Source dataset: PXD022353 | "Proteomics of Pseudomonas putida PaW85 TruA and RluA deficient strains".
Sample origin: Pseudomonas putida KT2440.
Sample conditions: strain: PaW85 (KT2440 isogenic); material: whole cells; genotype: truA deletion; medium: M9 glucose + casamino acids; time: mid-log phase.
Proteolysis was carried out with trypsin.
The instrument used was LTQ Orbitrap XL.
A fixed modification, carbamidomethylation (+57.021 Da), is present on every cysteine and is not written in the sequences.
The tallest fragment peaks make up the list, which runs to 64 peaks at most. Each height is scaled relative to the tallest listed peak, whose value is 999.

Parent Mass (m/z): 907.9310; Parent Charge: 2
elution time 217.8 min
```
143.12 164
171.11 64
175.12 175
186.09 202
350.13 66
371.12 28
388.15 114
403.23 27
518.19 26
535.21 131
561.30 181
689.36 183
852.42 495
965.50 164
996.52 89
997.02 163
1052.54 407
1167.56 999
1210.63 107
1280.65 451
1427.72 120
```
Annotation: 175.12 [y1], 403.23 [y3], 561.30 [y5], 689.36 [y6], 852.42 [y7], 965.50 [y8], 1052.54 [y9], 1167.56 [y10], 1280.65 [y11], 1427.72 [y12], 186.09 [b2], 388.15 [b4], 535.21 [b5], 371.12 [b4-17], 518.19 [b5-17], 350.13 [internal SDF]
Match: ANSDFIDSLYQSALDR
Reliability: very high, 99%
Modifications: none
Theoretical neutral mass: 1813.8483 Da
Error: -0.4 ppm
Bonds covered: 11 of 15
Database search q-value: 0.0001
Organism: Pseudomonas putida
Residues whose order the peaks leave open: A1-N2, S3-D4, S12-A13, L14-D15